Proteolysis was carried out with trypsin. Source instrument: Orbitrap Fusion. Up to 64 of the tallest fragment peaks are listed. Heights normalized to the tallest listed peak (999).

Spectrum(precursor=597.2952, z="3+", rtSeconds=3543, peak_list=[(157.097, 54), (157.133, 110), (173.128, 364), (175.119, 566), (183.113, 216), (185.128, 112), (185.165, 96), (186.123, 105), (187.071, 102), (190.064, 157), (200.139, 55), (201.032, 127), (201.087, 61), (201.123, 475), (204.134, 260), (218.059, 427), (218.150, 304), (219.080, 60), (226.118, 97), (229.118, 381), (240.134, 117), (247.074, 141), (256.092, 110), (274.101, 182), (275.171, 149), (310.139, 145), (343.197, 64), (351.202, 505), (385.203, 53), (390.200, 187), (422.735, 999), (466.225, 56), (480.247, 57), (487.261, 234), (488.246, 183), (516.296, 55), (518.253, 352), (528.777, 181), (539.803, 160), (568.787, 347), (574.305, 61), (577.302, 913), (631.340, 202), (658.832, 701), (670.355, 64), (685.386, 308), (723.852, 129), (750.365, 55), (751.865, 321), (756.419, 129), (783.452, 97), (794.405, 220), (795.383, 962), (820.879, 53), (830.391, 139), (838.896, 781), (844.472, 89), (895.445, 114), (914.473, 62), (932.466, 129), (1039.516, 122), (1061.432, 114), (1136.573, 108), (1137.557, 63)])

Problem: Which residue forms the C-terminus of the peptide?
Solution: Arginine, symbol R.

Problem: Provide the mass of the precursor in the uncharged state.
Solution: 1788.864 Da, the result of (m/z minus 1.00728) times 3.

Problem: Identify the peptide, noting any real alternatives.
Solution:
* ISSGEYPPDSRLPSER (confidence 99%)

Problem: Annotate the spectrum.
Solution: 422.735: y7++; 795.383: y14++; 577.302: y10++; 838.896: y15++; 658.832: y11++; 175.119: y1+; 201.123: b2+; 173.128: a2+; 568.787: y10-NH3++; 751.865: y13++; 183.113: b2-H2O+; 488.246: y4+; 274.101: int SGE; 528.777: y9++; 310.139: int PPD; 830.391: y15-NH3++; 1039.516: y9-NH3+; 256.092: int SGE-H2O; 1136.573: y10-NH3+; 187.071: int GE; 480.247: y8++